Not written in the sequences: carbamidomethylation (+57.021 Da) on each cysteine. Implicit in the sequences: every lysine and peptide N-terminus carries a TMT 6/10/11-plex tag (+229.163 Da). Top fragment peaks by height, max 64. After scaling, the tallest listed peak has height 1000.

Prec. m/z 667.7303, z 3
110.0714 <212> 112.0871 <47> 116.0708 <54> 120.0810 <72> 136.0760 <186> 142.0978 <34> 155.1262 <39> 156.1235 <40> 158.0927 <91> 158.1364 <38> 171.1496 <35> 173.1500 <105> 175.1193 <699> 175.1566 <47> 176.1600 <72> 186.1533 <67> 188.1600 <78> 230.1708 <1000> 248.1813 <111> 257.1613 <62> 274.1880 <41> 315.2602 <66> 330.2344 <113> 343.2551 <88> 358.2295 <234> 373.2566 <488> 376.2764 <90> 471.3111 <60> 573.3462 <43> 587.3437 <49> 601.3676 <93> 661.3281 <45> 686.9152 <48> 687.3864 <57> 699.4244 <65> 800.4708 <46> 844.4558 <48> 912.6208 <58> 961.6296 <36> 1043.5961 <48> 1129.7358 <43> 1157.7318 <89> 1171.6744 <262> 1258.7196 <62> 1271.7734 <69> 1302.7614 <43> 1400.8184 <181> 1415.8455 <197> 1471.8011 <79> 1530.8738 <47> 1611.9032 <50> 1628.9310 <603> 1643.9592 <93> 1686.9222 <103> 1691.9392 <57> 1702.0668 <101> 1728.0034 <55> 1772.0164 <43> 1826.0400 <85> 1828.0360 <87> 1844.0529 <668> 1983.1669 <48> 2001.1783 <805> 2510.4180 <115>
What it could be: {"QLDLTKNEIDVVR": 0.99}
Mods: only the fixed ones
Formula: C82[13C]8H155N21[15N]2O27
Theoretical neutral mass: 2000.1672 Da
Mass error: +0.9 ppm
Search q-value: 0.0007
Protein: Tumor necrosis factor receptor superfamily member 10A (TNFRSF10A, O00220)
Protein's organism: Homo sapiens
Fragment ions: 175.12 y1 | 274.19 y2 | 373.26 y3 | 601.37 y5 | 844.46 y7 | 1302.76 y9 | 1415.85 y10 | 1530.87 y11 | 1643.96 y12 | 358.23 b1 | 471.31 b2 | 699.42 b4 | 800.47 b5 | 1157.73 b6 | 1271.77 b7 | 1400.82 b8 | 1628.93 b10 | 1728.00 b11 | 158.09 y1-NH3 | 257.16 y2-NH3 | 1611.90 b10-NH3 | 330.23 a1 | 1129.74 a6 | 2001.18 precursor | 112.09 Imm-R-NH3 | 230.17 whole tag

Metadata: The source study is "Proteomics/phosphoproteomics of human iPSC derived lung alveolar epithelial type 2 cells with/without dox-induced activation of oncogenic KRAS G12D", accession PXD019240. Species of origin: Homo sapiens. Sample details: strain: iPSC line with NKX2-1 GFP and SFTPC tdTomato reporters; material: iPSC-derived alveolar epithelial type 2 cells; genotype: doxycycline-inducible KRAS G12D in AAVS1; extract: whole proteome; tmt mix: doxycycline vs vehicle. The peptides result from digestion with trypsin. The instrument used was Q Exactive HF-X. Peaks come from MaxQuant's processed lists, in which most multiply charged fragments are given as 1+.